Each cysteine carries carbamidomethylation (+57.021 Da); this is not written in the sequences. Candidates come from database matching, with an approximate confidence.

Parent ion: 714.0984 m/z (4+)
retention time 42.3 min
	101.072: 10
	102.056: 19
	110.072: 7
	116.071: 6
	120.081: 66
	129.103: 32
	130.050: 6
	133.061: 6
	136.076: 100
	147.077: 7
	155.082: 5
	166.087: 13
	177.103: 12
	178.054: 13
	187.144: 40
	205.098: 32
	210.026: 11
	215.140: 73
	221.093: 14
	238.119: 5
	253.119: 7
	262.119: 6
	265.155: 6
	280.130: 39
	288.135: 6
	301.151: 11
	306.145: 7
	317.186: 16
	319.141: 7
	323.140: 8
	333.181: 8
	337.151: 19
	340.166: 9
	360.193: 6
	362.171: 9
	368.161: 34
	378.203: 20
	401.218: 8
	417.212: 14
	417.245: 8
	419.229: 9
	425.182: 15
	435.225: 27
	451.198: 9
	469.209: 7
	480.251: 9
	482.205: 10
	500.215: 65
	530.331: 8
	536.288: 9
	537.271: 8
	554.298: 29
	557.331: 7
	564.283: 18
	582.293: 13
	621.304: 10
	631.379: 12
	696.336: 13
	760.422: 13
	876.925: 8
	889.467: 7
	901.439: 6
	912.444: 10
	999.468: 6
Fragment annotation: 136.076 (imm(Y)) | 378.203 (b7-H2O^2+) | 102.056 (imm(E)) | 760.422 (y6) | 631.379 (y5) | 101.072 (imm(Q)) | 912.444 (y15^2+) | 417.245 (y3) | 530.331 (y4) | 876.925 (y14^2+) | 889.467 (y7) | 557.331 (b5) | 901.439 (b16^2+)
Potential peptides: {"KSLEVSEQEAAQREESYEETIREL": "high"}
Mods: none
Theoretical neutral mass: 2852.3676 Da
Error: -1.1 ppm
Matched intensity: 22%
Backbone bonds with an ion: 9 of 23
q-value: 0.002
Observed mass: 2852.364 Da
Termini: one end was not made by the enzyme

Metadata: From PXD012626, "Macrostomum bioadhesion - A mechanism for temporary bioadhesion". Sample: Macrostomum lignano. Sample conditions: strain: DV1; material: tail tissue; extract: deglycosylated. Protein digestion was performed with Lys-N. Fragmentation: HCD; instrument: Q Exactive.